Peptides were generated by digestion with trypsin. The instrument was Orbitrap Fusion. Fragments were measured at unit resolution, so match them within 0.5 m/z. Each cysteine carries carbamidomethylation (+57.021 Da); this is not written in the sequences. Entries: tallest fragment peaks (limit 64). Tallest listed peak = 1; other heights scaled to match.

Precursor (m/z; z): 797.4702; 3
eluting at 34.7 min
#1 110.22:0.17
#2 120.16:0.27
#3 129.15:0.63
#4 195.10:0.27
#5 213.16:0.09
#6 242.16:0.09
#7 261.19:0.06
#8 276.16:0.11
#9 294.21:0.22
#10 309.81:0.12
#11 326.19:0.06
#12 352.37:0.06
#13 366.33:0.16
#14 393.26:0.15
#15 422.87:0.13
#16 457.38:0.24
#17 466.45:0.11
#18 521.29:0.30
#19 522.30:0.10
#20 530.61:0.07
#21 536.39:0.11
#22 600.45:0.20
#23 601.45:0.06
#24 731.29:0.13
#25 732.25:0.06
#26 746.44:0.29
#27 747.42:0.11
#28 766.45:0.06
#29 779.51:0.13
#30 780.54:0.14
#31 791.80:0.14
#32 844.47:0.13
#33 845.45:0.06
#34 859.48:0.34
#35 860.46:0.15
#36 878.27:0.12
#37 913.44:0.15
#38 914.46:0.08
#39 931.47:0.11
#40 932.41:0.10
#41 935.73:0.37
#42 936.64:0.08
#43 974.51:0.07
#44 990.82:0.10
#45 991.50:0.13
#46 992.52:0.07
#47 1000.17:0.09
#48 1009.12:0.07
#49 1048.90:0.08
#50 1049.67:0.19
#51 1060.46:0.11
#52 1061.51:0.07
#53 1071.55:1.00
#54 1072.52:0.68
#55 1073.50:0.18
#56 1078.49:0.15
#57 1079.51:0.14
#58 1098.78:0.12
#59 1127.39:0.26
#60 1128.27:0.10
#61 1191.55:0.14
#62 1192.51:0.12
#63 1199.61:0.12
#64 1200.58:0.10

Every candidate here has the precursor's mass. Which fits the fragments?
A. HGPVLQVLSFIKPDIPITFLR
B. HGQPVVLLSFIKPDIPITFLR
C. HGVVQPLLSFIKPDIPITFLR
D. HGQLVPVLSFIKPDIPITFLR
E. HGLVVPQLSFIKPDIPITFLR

Option C: HGVVQPLLSFIKPDIPITFLR. Matched fragment ions of the b and y series: 21 for A, 21 for B, 26 for C, 19 for D and 20 for E.

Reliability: high, 99%
Peaks accounted for: 1071.55 (y9) | 1072.52 (y9 13C) | 935.73 (y16++) | 859.48 (y7) | 521.29 (b5) | 746.44 (y6) | 195.10 (b2) | 120.16 (imm(F)) | 1127.39 (y20++) | 294.21 (b3) | 600.45 (y10++ or b6-H2O) | 366.33 (b7++) | 1078.49 (b10) | 860.46 (y7 13C) | 393.26 (b4) | 913.44 (b9-H2O) | 791.80 (precursor-H2O+++) | 1191.55 (b11) | 422.87 (b8++) | 731.29 (b7) | 844.47 (b8) | 1192.51 (b11 13C) | 309.81 (b6++) | 1098.78 (y19++) | 1199.61 (y10) | 536.39 (y4) | 747.42 (y6 13C) | 466.45 (b9++) | 931.47 (b9) | 276.16 (b3-H2O) | 1200.58 (y10 13C) | 522.30 (b5 13C) | 914.46 (b9-H2O 13C) | 974.51 (y8) | 845.45 (b8 13C) | 261.19 (b5++) | 732.25 (b7 13C) | 766.45 (b14++)